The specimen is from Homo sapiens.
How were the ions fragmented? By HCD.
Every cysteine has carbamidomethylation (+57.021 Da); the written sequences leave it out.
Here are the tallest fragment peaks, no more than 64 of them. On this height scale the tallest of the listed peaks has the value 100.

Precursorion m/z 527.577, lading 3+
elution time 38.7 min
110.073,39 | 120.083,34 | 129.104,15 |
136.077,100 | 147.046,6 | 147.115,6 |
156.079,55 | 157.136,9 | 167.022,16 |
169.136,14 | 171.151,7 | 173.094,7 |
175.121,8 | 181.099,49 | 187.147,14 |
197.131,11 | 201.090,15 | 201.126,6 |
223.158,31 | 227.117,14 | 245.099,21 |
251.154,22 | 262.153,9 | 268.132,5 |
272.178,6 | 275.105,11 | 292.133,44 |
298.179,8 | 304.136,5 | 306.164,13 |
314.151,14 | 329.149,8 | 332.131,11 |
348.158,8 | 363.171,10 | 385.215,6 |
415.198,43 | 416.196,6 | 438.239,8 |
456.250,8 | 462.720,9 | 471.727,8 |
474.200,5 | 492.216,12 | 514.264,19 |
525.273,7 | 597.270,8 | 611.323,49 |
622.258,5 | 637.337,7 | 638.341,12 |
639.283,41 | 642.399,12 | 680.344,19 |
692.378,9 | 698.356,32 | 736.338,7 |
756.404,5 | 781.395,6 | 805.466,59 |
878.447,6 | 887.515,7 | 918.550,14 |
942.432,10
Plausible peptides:
1. YQAEFPM[+15.9949]SPVTSAH | confident
Modified residues: oxidation on M7; Elemental formula: C70H101N17O23S; Matched intensity: 66%; Cleavages seen: 12 of 13; Stretches of unproven order: Y1-Q2
Fragment annotation: H immonium = 110.073, F immonium = 120.083, Y immonium = 136.077, y1 = 156.079, int. PV-CO = 169.136, int. AE-CO = 173.094, int. PV = 197.131, int. AE = 201.090, int. VT = 201.126, y2 = 227.117, int. PM[+15.9949] = 245.099, b2-NH3 = 275.105, b2 = 292.133, int. PVT = 298.179, y6++ = 306.164, y3 = 314.151, int. QAE = 329.149, int. PM[+15.9949]S = 332.131, int. AEF = 348.158, b3 = 363.171, int. SPVT = 385.215, y4 = 415.198, int. PVTSA = 456.250, y9-H2O++ = 462.720, y9++ = 471.727, b4-H2O = 474.200, b4 = 492.216, y5 = 514.264, y6 = 611.323, b5-NH3 = 622.258, b5 = 639.283, y7-H2O = 680.344, y7 = 698.356, b6 = 736.338, y8-CH4SO = 781.395, y9-CH4SO = 878.447